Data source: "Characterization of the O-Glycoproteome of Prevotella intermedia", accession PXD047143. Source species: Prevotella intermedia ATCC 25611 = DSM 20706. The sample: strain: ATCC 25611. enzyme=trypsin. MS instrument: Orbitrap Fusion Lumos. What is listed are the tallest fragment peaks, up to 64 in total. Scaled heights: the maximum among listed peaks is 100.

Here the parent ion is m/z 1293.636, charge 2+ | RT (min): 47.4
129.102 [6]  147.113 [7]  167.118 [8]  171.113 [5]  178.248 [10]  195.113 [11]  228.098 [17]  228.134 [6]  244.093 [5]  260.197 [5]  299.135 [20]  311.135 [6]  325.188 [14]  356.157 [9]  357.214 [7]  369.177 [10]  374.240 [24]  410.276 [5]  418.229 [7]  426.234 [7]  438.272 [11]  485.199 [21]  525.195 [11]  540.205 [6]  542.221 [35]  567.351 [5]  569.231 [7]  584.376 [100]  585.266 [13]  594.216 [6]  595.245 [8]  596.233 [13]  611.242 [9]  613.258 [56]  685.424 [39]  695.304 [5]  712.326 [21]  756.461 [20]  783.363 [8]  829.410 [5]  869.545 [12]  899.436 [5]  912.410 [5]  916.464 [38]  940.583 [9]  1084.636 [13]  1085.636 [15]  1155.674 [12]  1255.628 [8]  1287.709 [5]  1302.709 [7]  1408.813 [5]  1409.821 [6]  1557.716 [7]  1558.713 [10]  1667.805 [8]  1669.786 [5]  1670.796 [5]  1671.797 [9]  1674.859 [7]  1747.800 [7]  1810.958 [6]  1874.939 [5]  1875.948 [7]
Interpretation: (+26.02)-SNAGEGAVAESDGIM(+15.99)AGSALATPINLK
Probability correct: 0.85
Modified residues: an acetaldehyde adduct on the N-terminus and oxidation on M15; Bond coverage: 20 of 26; Observed mass: 2585.257 Da
Fragment ions: 147.113 [y1], 260.197 [y2], 374.240 [y3], 584.376 [y5], 685.424 [y6], 756.461 [y7], 869.545 [y8], 940.583 [y9], 1084.636 [y11], 1155.674 [y12], 1302.709 [y13], 1674.859 [y17], 1874.939 [y19], 228.098 [b2], 299.135 [b3], 356.157 [b4], 485.199 [b5], 542.221 [b6], 613.258 [b7], 712.326 [b8], 783.363 [b9], 912.410 [b10], 129.102 [y1-H2O], 357.214 [y3-NH3], 567.351 [y5-NH3], 1408.813 [y15-CH4SO], 1810.958 [y19-CH4SO], 525.195 [b6-NH3], 595.245 [b7-H2O], 596.233 [b7-NH3], 695.304 [b8-NH3], 585.266 [a7], 171.113 [internal AV], 228.134 [internal IN], 244.093 [internal GEG], 325.188 [internal PIN], 426.234 [internal TPIN], 438.272 [internal PINL], 1085.636 [y11 M+1], 1409.821 [y15-CH4SO M+1], 1875.948 [y19 M+1]